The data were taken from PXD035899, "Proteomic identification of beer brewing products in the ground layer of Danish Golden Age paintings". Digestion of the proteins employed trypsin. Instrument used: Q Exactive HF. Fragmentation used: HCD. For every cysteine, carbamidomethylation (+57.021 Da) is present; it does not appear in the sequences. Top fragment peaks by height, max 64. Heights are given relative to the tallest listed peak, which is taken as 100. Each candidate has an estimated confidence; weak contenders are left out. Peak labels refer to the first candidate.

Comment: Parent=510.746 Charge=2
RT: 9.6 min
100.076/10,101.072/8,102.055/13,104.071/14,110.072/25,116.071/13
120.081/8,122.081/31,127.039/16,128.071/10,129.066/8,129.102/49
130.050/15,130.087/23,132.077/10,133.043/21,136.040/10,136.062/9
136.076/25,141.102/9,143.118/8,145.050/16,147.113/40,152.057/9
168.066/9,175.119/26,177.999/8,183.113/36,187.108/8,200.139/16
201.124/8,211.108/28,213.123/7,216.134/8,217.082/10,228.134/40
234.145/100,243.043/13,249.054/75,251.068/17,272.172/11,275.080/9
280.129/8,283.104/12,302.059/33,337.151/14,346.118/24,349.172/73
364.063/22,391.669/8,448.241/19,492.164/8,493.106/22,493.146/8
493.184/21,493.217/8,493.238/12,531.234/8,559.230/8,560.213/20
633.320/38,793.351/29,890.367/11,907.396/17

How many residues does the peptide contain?
Peptide length = 9 residues.

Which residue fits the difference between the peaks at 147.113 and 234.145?
A gap of 87.032 fits serine (S), residue mass 87.032.

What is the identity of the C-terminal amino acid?
Lysine (K).

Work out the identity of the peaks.
m/z 101.072: Q immonium
m/z 129.102: y1-H2O
m/z 130.087: y1-NH3
m/z 133.043: C(cam) immonium
m/z 147.113: y1
m/z 200.139: a2
m/z 211.108: b2-NH3
m/z 216.134: y2-H2O
m/z 228.134: b2
m/z 234.145: y2
m/z 346.118: internal CGQ
m/z 349.172: y3
m/z 448.241: y4
m/z 633.320: y6
m/z 793.351: y7
m/z 890.367: y8-NH3
m/z 907.396: y8

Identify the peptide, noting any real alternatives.
LNCGQVDSK (0.99)

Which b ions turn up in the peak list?
b2.

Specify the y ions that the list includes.
y1, y2, y3, y4, y6, y7 and y8.

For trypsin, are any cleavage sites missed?
No missed sites.

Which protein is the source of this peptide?
Non-specific lipid-transfer protein 1 (LTP1, P07597, Hordeum vulgare), residues 27 to 35.